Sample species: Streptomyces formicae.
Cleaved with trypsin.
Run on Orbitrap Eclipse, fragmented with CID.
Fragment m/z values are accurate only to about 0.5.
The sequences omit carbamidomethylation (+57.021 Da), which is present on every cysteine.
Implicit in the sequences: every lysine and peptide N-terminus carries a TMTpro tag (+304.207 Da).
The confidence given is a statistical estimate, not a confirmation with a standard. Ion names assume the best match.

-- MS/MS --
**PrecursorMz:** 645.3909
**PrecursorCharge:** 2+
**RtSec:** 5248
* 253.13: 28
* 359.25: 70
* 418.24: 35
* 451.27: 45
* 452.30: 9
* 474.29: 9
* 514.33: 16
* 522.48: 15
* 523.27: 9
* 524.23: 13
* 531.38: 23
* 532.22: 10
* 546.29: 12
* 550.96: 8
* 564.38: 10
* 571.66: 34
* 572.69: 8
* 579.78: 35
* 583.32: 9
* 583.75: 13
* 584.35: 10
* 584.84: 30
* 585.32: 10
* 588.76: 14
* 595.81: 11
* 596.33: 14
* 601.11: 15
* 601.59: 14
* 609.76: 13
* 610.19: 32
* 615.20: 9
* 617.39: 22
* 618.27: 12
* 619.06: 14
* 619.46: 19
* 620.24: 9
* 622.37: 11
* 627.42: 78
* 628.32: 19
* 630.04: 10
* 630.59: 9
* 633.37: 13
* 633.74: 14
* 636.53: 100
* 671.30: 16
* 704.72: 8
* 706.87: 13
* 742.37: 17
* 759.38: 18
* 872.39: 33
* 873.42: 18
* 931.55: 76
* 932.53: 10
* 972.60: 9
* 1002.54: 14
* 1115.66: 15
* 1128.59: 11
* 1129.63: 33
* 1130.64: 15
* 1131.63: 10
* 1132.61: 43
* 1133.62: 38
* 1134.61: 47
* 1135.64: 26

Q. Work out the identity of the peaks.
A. 359.25 -> y3 | 418.24 -> b1 | 474.29 -> y4 | 531.38 -> b2 | 532.22 -> b2+i | 636.53 -> precursor-H2O(2+) | 742.37 -> y7-NH3 | 759.38 -> y7 | 872.39 -> y8 | 873.42 -> y8+i | 931.55 -> b6 | 932.53 -> b6+i | 1002.54 -> b7 | 1115.66 -> b8

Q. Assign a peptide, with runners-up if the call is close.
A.
1. LIDVADALR [very high]

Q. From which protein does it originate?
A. Lipoprotein (KY5_6190, A0A291QI23), residues 349 to 357.

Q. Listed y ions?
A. y3, y4, y7 and y8.

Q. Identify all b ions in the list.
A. b1, b2, b6, b7 and b8.

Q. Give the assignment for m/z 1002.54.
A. The ion at m/z 1002.54 is b7, corresponding to the first 7 residues (LIDVADA), charge 1+.